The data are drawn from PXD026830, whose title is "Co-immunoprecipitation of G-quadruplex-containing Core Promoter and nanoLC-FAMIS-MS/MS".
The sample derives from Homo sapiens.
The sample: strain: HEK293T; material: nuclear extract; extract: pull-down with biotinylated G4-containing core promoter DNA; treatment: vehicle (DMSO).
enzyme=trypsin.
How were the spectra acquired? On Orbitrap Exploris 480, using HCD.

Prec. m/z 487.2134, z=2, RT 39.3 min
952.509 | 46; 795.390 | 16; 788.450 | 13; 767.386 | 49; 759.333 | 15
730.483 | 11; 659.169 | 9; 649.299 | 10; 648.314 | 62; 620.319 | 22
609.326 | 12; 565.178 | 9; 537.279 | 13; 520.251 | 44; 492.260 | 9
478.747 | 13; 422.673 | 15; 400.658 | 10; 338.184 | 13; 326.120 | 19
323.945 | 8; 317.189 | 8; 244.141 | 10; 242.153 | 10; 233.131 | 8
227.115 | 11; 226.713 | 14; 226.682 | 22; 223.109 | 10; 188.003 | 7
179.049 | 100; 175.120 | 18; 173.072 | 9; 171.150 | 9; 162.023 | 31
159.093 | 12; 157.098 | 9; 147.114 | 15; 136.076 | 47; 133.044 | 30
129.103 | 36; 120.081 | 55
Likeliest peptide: SRFEQFC[Carbamidomethyl] (confidence 0.90)
Modifications: carbamidomethylation on C7 | Chemical formula: C42H60N12O13S | Calculated mass: 972.4124 Da | Error: -0.1 ppm | Share of listed intensity explained: 48% | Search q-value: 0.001 | Source protein: Insulin receptor substrate 4 (IRS4, O14654)
Ions assigned: 179.049 [y1]; 326.120 [y2]; 244.141 [b2]; 520.251 [b4]; 648.314 [b5]; 795.390 [b6]; 227.115 [b2-NH3]; 492.260 [a4]; 620.319 [a5]; 767.386 [a6]; 120.081 [Imm-F]; 133.044 [Imm-C(cam)]